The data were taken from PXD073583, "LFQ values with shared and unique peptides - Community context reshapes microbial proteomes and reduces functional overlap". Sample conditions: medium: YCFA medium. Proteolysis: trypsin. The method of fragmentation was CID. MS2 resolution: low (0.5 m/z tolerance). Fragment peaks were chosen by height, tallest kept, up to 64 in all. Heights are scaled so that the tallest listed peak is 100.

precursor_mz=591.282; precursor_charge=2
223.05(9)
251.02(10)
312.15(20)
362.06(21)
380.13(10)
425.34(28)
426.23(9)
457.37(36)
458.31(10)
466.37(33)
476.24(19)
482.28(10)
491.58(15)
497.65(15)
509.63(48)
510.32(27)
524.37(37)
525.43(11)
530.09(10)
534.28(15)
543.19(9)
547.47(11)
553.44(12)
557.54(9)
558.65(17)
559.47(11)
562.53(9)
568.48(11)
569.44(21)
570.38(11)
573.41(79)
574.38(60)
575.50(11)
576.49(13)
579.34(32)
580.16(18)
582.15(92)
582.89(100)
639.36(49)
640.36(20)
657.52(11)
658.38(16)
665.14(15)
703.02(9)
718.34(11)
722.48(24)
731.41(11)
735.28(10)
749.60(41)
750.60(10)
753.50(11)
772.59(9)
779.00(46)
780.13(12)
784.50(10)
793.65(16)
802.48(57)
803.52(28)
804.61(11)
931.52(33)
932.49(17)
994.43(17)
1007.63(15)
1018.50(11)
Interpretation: YSEYDVLHR
Match confidence: high, 99%
Modifications: none
Molecular formula: C53H76N14O17
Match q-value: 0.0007
Organism: Butyrivibrio fibrisolvens
Explained peaks:
223.05 → a2
251.02 → b2
312.15 → y2
380.13 → b3
425.34 → y3
426.23 → y3 13C
466.37 → y7^2
524.37 → y4
525.43 → y4 13C
543.19 → b4
582.15 → parent-H2O^2
639.36 → y5
640.36 → y5 13C
658.38 → b5
802.48 → y6
803.52 → y6 13C
931.52 → y7
932.49 → y7 13C
1007.63 → b8
1018.50 → y8